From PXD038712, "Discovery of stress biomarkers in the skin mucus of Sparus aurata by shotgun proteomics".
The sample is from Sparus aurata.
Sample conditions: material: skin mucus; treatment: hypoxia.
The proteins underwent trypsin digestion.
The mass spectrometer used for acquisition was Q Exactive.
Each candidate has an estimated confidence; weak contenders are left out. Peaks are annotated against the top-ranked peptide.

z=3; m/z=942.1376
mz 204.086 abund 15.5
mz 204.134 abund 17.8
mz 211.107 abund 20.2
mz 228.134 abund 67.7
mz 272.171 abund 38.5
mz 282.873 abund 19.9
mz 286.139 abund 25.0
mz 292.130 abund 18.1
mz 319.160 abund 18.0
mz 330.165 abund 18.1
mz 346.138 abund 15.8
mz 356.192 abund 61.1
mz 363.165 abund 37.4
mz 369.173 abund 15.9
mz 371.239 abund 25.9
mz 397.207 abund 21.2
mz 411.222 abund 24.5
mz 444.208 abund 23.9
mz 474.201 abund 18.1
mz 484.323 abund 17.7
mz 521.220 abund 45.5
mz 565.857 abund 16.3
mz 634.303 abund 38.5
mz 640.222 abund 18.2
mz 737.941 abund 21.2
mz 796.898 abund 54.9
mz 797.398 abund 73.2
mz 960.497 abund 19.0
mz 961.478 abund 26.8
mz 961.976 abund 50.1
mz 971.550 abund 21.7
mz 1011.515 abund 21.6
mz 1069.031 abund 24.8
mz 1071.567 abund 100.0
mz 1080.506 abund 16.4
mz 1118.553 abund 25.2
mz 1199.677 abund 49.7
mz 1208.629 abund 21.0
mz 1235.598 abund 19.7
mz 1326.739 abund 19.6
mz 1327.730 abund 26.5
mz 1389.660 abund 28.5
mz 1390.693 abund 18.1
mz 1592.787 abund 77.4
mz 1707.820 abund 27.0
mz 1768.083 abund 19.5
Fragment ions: 204.134 [y2 +GK]; 319.160 [y3 +D]; 521.220 [y5 +SD]; 634.303 [y6 +L]; 1071.567 [y10]; 1208.629 [y11 +H]; 1592.787 [y15]; 796.898 [y15²⁺]; 1707.820 [y16 +D]; 961.478 [y18²⁺ +TL]; 228.134 [b2 +VQ]; 356.192 [b3 +Q]; 211.107 [b2-NH3]; 286.139 [int(AVD)]; 292.130 [int(QY)]; 330.165 [int(TLD)]; 363.165 [int(QYA)]; 797.398 [y15²⁺ isotope]; 961.976 [y18²⁺ isotope]
Ranked matches: {"VQQYAVDVTLDPDTAHPNLILSDDGK": "probable"}
Elemental formula: C123H194N32O44
Mass error: -0.6 ppm
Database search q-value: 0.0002